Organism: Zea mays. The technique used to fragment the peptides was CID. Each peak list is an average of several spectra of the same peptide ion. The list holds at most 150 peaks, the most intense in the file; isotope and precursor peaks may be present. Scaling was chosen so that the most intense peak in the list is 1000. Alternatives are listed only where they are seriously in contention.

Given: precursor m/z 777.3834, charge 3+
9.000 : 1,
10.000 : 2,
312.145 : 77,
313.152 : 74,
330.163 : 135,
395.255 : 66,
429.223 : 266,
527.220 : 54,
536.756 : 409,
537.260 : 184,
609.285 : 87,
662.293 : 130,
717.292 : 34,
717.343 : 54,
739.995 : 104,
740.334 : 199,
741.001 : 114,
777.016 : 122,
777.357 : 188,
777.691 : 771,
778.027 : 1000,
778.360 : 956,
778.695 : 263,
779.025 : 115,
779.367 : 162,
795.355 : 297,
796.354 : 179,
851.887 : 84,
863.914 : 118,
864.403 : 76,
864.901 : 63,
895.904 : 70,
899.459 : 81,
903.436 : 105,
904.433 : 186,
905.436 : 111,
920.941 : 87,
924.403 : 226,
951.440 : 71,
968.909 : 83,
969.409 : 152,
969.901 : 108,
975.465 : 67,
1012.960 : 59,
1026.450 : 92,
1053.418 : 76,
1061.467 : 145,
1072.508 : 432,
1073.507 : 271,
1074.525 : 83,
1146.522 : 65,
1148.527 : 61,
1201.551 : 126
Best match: DTIVLSTGENVEPAEIEEAASR
Confidence: high, 90%
PTMs: none
Molecular formula: C97H160N26O40
Calculated mass: 2329.1285 Da
Bond coverage: 7 of 21
Residues the ladder does not order: D1-I3, L5-V11, E15-I16, E17-R22
Ion assignments:
ion	m/z
b3-H2O	312.15
b3	330.16
b4	429.22
y10++	536.76
y10++ M+1	537.26
y6	662.29
y8	904.43
y8 M+1	905.44
y18++	951.44
y9	975.47
y10	1072.51
y10 M+1	1073.51
y10 M+2	1074.53
y11	1201.55